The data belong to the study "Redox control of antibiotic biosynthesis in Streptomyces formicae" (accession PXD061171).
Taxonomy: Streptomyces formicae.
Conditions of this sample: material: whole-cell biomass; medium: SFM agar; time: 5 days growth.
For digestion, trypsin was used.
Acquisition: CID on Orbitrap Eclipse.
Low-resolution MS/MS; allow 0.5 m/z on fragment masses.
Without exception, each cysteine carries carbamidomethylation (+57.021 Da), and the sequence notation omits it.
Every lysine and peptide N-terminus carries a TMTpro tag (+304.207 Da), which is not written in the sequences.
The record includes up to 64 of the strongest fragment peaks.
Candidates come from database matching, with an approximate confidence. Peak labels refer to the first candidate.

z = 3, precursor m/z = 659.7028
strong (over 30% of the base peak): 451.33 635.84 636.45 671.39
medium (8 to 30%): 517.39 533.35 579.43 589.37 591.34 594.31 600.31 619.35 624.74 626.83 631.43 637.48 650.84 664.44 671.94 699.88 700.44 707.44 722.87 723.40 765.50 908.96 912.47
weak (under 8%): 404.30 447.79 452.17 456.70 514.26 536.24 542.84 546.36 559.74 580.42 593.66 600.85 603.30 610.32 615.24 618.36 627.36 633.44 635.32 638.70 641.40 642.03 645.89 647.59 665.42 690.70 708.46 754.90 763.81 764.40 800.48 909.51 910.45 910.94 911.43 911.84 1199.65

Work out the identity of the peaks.
404.30 (b1), 451.33 (y1), 452.17 (y1+i), 514.26 (b6^2), 517.39 (b2), 533.35 (y8^2), 542.84 (b7^2), 579.43 (y2), 580.42 (y2+i), 591.34 (b8-18^2), 600.31 (b8^2), 618.36 (y3-18), 619.35 (y3-17), 626.83 (b9-18^2), 635.84 (b9^2), 636.45 (y3), 637.48 (y3+i), 664.44 (b3), 665.42 (b3+i), 671.39 (b10^2), 699.88 (b11^2), 707.44 (y4), 708.46 (y4+i), 754.90 (b12-18^2), 765.50 (b4), 912.47 (b5), 1199.65 (b8)

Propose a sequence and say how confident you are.
* VIFTFDGDAAGQK, probability 99%

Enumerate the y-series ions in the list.
y1, y2, y3, y4 and y8.

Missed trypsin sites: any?
There are none.

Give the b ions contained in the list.
b1, b2, b3, b4, b5, b6, b7, b8, b9, b10 and b11.

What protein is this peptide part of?
DNA primase (dnaG, A0ABY3WQV3), residues 312 to 324.